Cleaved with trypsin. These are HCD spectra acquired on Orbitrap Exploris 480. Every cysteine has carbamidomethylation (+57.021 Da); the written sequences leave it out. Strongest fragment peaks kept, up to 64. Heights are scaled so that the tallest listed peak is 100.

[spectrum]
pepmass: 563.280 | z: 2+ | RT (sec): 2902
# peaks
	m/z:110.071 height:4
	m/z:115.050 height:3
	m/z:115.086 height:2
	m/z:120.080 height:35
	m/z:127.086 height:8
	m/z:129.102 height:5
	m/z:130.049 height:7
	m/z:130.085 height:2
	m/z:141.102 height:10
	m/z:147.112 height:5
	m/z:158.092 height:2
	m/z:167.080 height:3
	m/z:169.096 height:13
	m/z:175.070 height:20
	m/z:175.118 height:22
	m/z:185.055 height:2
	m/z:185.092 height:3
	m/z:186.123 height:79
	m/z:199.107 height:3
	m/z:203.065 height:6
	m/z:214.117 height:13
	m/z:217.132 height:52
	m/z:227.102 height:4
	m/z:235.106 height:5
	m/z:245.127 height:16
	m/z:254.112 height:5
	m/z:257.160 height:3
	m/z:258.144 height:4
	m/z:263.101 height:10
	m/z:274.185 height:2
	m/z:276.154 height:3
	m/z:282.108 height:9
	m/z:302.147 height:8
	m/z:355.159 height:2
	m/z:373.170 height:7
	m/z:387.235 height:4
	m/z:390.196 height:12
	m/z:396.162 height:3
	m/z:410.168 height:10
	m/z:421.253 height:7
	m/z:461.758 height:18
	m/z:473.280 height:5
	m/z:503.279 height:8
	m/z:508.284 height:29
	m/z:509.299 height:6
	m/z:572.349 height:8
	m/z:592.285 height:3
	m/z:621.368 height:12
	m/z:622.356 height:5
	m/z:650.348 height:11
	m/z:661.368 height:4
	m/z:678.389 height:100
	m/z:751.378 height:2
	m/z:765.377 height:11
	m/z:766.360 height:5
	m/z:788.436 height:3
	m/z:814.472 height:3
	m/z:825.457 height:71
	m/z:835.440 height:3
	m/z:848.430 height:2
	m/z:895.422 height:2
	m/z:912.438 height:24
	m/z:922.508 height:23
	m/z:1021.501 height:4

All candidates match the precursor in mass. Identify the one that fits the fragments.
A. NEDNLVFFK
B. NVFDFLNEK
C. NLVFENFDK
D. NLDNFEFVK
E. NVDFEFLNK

Option: B; peptide: NVFDFLNEK.

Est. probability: 99%
Fragment assignments:
y1 147.112
y2 276.154
y3 390.196
y4 503.279
y5 650.348
y6 765.377
y7 912.438
b2 214.117
y1-H2O 129.102
y1-NH3 130.085
y2-H2O 258.144
y3-NH3 373.170
y7-NH3 895.422
a2 186.123
internal FDF 410.168
immonium F 120.080
Further peaks fit a co-eluting peptide: DSPFGLSFVR [z=2] - y1 175.118, b2 203.065, y2 274.185, y3 421.253, y4 508.284, y5 621.368, y6 678.389, y7 825.457, y8 922.508